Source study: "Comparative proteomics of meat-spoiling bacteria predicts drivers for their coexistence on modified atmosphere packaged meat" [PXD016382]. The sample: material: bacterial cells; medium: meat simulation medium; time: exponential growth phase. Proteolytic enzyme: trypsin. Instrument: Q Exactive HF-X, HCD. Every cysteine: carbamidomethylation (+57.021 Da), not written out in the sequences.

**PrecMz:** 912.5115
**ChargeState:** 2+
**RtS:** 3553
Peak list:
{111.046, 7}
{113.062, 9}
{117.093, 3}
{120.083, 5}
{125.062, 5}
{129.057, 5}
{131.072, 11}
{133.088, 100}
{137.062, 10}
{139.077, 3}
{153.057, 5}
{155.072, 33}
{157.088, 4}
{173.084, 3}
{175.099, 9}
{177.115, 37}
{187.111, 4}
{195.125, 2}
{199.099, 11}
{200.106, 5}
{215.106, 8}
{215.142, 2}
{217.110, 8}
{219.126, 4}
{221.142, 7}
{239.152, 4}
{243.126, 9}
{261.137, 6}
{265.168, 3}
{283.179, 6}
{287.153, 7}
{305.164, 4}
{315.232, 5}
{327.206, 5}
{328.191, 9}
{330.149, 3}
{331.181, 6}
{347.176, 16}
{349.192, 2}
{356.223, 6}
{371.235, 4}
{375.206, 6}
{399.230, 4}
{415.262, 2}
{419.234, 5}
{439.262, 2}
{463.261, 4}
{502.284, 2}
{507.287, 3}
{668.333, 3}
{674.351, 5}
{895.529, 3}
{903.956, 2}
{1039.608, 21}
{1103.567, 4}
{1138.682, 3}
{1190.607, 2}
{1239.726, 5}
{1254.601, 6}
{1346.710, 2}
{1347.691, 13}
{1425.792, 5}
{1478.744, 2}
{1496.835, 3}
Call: DVLAGETVPVVLEAFHK - highly likely, 90%
PTMs: none; Formula: C84H134N20O25; Mass error: +14.0 ppm; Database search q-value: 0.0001; Organism: Carnobacterium divergens; Precursor neutral mass: 1823.008 Da
Peak labels: 1039.608 is y9+, 328.191 is b3+, 215.106 is b2+, 1425.792 is y13+, 1239.726 is y11+, 120.083 is F immonium, 371.235 is a4+, 187.111 is a2+, 399.230 is b4+, 668.333 is b7-H2O+, 1138.682 is y10+, 1496.835 is y14+, 502.284 is y4+